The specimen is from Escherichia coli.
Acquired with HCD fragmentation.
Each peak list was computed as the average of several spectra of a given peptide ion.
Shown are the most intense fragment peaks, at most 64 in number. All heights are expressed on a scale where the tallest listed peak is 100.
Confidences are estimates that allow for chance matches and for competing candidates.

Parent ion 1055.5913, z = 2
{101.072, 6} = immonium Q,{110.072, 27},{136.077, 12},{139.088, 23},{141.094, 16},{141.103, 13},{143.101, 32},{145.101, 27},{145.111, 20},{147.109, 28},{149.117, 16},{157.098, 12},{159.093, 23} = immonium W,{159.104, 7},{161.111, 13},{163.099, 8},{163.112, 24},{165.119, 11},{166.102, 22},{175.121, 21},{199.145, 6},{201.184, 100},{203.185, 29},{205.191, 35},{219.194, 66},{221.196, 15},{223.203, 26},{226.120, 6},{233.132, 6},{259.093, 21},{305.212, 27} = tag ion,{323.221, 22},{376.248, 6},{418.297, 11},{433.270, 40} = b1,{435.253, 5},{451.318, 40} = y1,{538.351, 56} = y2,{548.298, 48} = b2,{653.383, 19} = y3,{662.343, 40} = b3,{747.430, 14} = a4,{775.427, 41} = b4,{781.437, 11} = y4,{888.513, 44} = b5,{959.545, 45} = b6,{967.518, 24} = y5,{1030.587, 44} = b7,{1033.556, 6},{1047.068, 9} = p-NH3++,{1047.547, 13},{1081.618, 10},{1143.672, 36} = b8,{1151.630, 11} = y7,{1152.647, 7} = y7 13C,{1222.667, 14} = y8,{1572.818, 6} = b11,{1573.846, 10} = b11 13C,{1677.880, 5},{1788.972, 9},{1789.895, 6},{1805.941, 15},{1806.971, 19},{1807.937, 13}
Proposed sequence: [+304.2054]-QDNLLAAIWQDSK[+304.2054]
Certainty: high, 99%
Elemental formula: C80[13C]14H152N24[15N]2O28
Calculated monoisotopic mass: 2109.1680 Da
Intensity explained: 44%
Bond coverage: 12 of 12
Protein: DNA mismatch repair protein MutS (mutS, P23909)
Taxon: Escherichia coli
Order taken from the database: none